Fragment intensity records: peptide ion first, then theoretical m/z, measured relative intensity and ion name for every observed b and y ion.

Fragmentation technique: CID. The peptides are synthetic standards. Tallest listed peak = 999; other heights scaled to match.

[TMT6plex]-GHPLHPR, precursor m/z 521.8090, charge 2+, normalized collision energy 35
[175.119, 90] y1
[272.172, 330] y2
[287.192, 210] b1
[310.187, 20] y5²⁺
[317.697, 10] b4²⁺
[378.717, 30] y6²⁺
[386.227, 210] b5²⁺
[409.231, 130] y3
[424.251, 669] b2
[434.753, 40] b6²⁺
[619.367, 999] y5
[634.387, 460] b4
[756.426, 200] y6
[771.446, 809] b5
[868.499, 90] b6

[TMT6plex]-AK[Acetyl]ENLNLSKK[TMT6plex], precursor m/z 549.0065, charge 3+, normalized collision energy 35
[188.642, 40] y1²⁺
[236.160, 20] b2²⁺
[252.689, 40] y2²⁺
[296.205, 190] y3²⁺
[300.681, 60] b3²⁺
[301.207, 130] b1
[352.747, 190] y4²⁺
[357.703, 160] b4²⁺
[376.276, 839] y1
[409.768, 140] y5²⁺
[414.245, 430] b5²⁺
[466.311, 140] y6²⁺
[471.313, 380] b2
[504.371, 460] y2
[523.332, 210] y7²⁺
[527.808, 999] b7²⁺
[571.324, 60] b8²⁺
[587.853, 50] y8²⁺
[591.403, 799] y3
[600.355, 260] b3
[635.372, 100] b9²⁺
[672.906, 40] y9²⁺
[704.487, 310] y4
[714.398, 589] b4
[818.530, 170] y5
[827.482, 280] b5
[931.614, 10] y6
[941.525, 360] b6
[1054.609, 80] b7
[1141.641, 50] b8

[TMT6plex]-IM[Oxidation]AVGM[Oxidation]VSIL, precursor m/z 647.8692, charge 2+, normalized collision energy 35
[245.186, 166] y2
[332.218, 333] y3
[343.254, 333] b1
[431.286, 333] y4
[490.290, 500] b2
[561.327, 500] b3
[635.343, 500] y6
[660.395, 833] b4
[864.452, 833] b6
[952.484, 333] y9
[963.521, 999] b7
[1050.552, 666] b8

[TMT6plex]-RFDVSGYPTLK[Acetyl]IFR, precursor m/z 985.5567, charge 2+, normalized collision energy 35
[322.187, 10] y2
[386.271, 110] b1
[435.271, 10] y3
[527.780, 20] b7²⁺
[533.340, 50] b2
[576.306, 80] b8²⁺
[605.377, 40] y4
[612.343, 20] y10²⁺
[626.830, 20] b9²⁺
[648.367, 939] b3
[683.372, 40] b10²⁺
[718.461, 30] y5
[719.390, 30] y12²⁺
[747.435, 90] b4
[768.425, 400] b11²⁺
[819.509, 10] y6
[824.967, 180] b12²⁺
[834.467, 30] b5
[891.489, 70] b6
[898.501, 270] b13²⁺
[916.561, 270] y7
[1054.552, 170] b7
[1079.625, 60] y8
[1136.646, 120] y9
[1223.678, 190] y10
[1252.652, 30] b9
[1322.747, 999] y11
[1365.736, 80] b10
[1437.774, 80] y12
[1535.842, 60] b11
[1584.842, 150] y13
[1648.926, 40] b12
[1795.994, 100] b13

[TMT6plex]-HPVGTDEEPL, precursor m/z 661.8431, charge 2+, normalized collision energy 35
[229.155, 369] y2
[367.229, 130] b1
[418.727, 109] b6²⁺
[483.248, 109] b7²⁺
[547.769, 695] b8²⁺
[563.350, 217] b3
[596.296, 434] b9²⁺
[620.372, 109] b4
[721.419, 43] b5
[760.336, 22] y7
[836.446, 87] b6
[956.457, 109] y9
[965.489, 87] b7
[1094.532, 999] b8

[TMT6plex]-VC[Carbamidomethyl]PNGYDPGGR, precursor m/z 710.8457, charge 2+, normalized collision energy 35
[329.239, 20] b1
[386.215, 879] y4
[489.269, 40] b2
[920.450, 20] b6
[932.422, 30] y9
[1035.477, 999] b7
[1092.453, 30] y10

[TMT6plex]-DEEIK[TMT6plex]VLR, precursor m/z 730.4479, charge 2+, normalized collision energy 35
[345.197, 210] b1
[429.310, 53] y5²⁺
[474.240, 158] b2
[493.832, 53] y6²⁺
[537.316, 105] b5²⁺
[558.353, 999] y7²⁺
[586.850, 158] b6²⁺
[603.282, 421] b3
[643.392, 473] b7²⁺
[716.366, 105] b4
[744.529, 105] y4
[857.613, 315] y5
[986.656, 158] y6
[1073.624, 53] b5
[1115.699, 158] y7
[1172.693, 105] b6
[1285.777, 263] b7

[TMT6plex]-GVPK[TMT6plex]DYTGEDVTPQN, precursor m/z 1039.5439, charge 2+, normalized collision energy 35
[358.172, 110] y3
[386.260, 40] b2
[459.220, 20] y4
[638.869, 20] b8²⁺
[703.390, 100] b9²⁺
[760.904, 869] b10²⁺
[798.391, 20] y12²⁺
[802.358, 20] y7
[810.438, 370] b11²⁺
[846.918, 190] y13²⁺
[860.962, 999] b12²⁺
[896.452, 140] y14²⁺
[909.488, 130] b13²⁺
[955.598, 519] b5
[960.427, 50] y9
[973.517, 659] b14²⁺
[1118.661, 30] b6
[1123.490, 50] y10
[1219.709, 50] b7
[1405.773, 30] b9
[1520.800, 90] b10
[1619.868, 70] b11
[1692.828, 50] y13
[1720.916, 180] b12

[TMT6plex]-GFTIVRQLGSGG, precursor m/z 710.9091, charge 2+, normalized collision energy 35
[220.093, 20] y3
[287.192, 150] b1
[337.683, 10] y7²⁺
[387.217, 20] y8²⁺
[390.198, 50] y5
[434.260, 210] b2
[443.759, 80] y9²⁺
[452.284, 410] b6²⁺
[494.283, 60] y10²⁺
[516.314, 320] b7²⁺
[518.257, 100] y6
[535.308, 280] b3
[567.817, 90] y11²⁺
[572.856, 190] b8²⁺
[601.366, 370] b9²⁺
[644.882, 500] b10²⁺
[648.392, 839] b4
[673.393, 999] b11²⁺
[674.358, 679] y7
[747.460, 460] b5
[773.426, 270] y8
[886.510, 450] y9
[903.561, 160] b6
[987.558, 420] y10
[1031.620, 30] b7
[1134.627, 140] y11
[1144.704, 50] b8
[1201.725, 30] b9

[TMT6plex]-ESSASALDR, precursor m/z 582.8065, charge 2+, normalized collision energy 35
[175.119, 270] y1
[290.146, 20] y2
[359.213, 190] b1
[360.188, 50] y7²⁺
[403.230, 20] y3
[446.245, 80] b2
[474.267, 40] y4
[533.277, 110] b3
[561.299, 200] y5
[604.314, 120] b4
[632.336, 60] y6
[691.346, 180] b5
[719.368, 90] y7
[762.383, 350] b6
[806.400, 300] y8
[875.467, 230] b7
[990.494, 999] b8